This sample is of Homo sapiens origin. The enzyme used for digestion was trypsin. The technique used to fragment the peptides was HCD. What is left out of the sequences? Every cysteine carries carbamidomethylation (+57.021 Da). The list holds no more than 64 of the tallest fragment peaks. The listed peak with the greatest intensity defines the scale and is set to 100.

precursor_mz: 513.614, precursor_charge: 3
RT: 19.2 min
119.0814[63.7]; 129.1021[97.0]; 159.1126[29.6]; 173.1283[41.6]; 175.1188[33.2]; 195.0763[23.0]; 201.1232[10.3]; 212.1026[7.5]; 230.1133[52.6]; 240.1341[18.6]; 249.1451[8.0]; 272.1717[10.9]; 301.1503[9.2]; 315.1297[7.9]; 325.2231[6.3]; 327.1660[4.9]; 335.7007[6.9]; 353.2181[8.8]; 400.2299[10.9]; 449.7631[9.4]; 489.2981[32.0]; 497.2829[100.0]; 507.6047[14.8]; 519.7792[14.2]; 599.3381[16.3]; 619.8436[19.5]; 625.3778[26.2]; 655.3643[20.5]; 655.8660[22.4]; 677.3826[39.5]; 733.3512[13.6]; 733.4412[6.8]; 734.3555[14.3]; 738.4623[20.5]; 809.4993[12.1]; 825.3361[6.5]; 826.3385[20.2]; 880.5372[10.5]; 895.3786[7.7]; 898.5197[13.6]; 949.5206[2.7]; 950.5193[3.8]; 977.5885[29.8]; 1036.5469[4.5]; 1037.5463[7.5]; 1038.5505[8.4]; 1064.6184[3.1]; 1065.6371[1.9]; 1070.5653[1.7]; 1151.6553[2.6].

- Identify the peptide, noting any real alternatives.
  1. TQASSSPAALKPPAGR: 0.99

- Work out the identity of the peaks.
  497.2829 [y5] | 230.1133 [b2] | 175.1188 [y1] | 489.2981 [y10^2+] | 977.5885 [y10] | 625.3778 [y6] | 655.8660 [y14^2+ iso1] | 738.4623 [y7] | 655.3643 [y14^2+] | 619.8436 [y13^2+] | 240.1341 [int. PAA] | 809.4993 [y8] | 400.2299 [y4] | 880.5372 [y9] | 301.1503 [b3] | 353.2181 [int. PAAL] | 249.1451 [y5^2+] | 212.1026 [b2-18] | 327.1660 [int. SPAA] | 1064.6184 [y11] | 1151.6553 [y12]

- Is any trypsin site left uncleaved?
  Zero missed sites.

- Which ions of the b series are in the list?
  b2 and b3.

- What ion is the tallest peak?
  Assignment for m/z 497.2829: y5, i.e. the last 5 residues (PPAGR), charge 1+.

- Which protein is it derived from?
  Bridge-like lipid transfer protein family member 3A (BLTP3A, Q6BDS2), residues 983 to 998.